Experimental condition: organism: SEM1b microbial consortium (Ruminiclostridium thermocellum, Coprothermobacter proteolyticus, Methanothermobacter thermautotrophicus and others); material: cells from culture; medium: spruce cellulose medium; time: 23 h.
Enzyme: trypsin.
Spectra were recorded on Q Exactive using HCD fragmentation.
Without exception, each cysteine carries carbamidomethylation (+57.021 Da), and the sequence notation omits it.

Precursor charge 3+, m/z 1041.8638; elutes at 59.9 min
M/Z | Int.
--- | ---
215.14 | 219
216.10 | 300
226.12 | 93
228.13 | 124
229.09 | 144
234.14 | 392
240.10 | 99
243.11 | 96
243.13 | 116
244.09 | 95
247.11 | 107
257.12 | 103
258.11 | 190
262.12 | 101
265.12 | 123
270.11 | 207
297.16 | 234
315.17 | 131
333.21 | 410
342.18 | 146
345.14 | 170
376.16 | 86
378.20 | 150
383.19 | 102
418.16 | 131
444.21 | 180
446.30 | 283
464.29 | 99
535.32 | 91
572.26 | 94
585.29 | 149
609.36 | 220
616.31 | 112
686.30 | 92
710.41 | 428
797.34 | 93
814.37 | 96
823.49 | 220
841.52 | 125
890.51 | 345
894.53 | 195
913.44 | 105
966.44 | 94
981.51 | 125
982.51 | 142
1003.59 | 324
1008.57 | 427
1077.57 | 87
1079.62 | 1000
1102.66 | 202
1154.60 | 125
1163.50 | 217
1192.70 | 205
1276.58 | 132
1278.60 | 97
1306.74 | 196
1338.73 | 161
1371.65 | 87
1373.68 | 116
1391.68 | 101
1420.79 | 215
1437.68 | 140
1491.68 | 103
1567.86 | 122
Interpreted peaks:
y2: 234.14
y3: 333.21
y4: 446.30
y5: 609.36
y6: 710.41
y7: 823.49
y8: 894.53
y9: 1008.57
y10: 1079.62
y11: 1192.70
y12: 1306.74
y13: 1420.79
y14: 1567.86
b3: 315.17
b4: 444.21
b5: 572.26
b6: 686.30
b8: 814.37
b9: 913.44
b13: 1371.65
y4-17^2: 215.14
b3-18: 297.16
b8-17: 797.34
internal SQ: 216.10
internal NI: 228.13
internal NN: 229.09
internal QE-18: 240.10
internal QN: 243.11
internal TY-18: 247.11
internal ANA: 257.12
internal QE: 258.11
internal FN: 262.12
internal TY: 265.12
internal NNI: 342.18
internal SQE: 345.14
internal FNN: 376.16
internal ITY: 378.20
Putative IDs:
#1 VSQEQNGAVNKTDNAFNNIANAITYIVSK, 0.99
Calculated monoisotopic mass: 3122.5633 Da | Matched intensity: 66% | Backbone bonds with an ion: 20 of 28 | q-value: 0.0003 | Species: Acetivibrio thermocellus | Precursor neutral mass: 3122.570 Da | Order taken from the database: V1-Q3, G7-A8, N10-D13, N14-A15, S28-K29